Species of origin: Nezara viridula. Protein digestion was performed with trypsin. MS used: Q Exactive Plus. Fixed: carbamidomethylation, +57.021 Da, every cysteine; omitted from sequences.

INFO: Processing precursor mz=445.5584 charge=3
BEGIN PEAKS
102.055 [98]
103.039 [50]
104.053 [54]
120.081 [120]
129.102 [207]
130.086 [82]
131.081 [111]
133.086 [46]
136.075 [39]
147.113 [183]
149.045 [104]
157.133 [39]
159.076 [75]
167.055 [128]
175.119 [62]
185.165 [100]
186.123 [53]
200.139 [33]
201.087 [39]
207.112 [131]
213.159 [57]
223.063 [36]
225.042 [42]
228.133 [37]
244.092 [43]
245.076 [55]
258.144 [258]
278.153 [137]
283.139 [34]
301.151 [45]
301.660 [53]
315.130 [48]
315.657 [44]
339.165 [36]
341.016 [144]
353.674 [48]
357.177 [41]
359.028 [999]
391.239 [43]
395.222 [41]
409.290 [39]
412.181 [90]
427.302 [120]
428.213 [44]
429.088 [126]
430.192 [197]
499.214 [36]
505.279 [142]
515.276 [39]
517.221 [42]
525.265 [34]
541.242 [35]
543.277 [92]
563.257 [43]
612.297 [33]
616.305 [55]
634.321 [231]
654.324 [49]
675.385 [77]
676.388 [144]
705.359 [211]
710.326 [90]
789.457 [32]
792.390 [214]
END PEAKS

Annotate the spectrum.
147.11 (y1); 278.15 (y2); 391.24 (y3); 505.28 (y4); 634.32 (y5); 705.36 (y6); 792.39 (y7); 186.12 (b2); 301.15 (b3); 430.19 (b4); 543.28 (b5); 315.66 (b6²⁺); 129.10 (y1-H2O); 130.09 (y1-NH3); 616.31 (y5-H2O); 283.14 (b3-H2O); 412.18 (b4-H2O); 525.27 (b5-H2O); 612.30 (b6-H2O); 315.13 (internal AEN); 339.17 (internal ENL-H2O); 357.18 (internal ENL); 428.21 (internal AENL); 102.06 (imm. E); 104.05 (imm. M)

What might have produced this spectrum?
GKDEISAENLMK
How sure: 0.99
Could also be: -

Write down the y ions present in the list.
y1, y2, y3, y4, y5, y6 and y7.

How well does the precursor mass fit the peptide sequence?
Calculation gives m/z 445.5589, hence an error of -1.0 ppm.

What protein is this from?
Spectrin beta chain (NEZAVI_LOCUS1496, A0A9P0E8D2), residues 1620 to 1631.